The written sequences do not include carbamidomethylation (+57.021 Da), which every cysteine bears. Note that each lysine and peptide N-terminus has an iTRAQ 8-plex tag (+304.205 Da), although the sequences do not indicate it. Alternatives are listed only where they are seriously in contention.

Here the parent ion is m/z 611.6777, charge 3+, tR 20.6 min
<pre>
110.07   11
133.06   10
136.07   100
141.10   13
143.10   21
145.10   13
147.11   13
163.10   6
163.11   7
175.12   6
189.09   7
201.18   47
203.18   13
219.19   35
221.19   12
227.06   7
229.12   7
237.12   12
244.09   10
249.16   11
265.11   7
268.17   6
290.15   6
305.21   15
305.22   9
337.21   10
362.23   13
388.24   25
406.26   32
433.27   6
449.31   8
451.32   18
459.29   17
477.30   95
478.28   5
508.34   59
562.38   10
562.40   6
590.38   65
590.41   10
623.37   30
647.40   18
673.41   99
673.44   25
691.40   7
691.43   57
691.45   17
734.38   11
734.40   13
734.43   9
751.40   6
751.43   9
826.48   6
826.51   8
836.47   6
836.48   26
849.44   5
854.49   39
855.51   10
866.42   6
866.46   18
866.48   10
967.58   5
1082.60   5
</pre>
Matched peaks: y1+ at 451.32; y2+ at 508.34; y3+ at 623.37; y4+ at 751.43; y5+ at 866.46; b1+ at 406.26; b2+ at 477.30; b3+ at 590.38; b4+ at 691.43; b5+ at 854.49; b6+ at 967.58; b7+ at 1082.60; y4-NH3+ at 734.40; b2-H2O+ at 459.29; b4-H2O+ at 673.41; b5-H2O+ at 836.48; a2+ at 449.31; a3+ at 562.38; internal-ID at 229.12; internal-DQ at 244.09; Imm-Y at 136.07
Matches:
1. TALTYIDQDGK: 99%
Formula: C67[13C]14H133N19[15N]2O26
Calculated mass: 1832.0141 Da
Bond coverage: 10 of 10
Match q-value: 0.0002
Order taken from the database: none

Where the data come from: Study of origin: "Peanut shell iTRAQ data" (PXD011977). The sample was taken from Arachis hypogaea. Conditions of this sample: run type: fraction series; material: shell; extract: high-pH reversed-phase peptide fraction; itraq channels: mixed treatment conditions. The protease here was trypsin. Data were collected on TripleTOF 5600.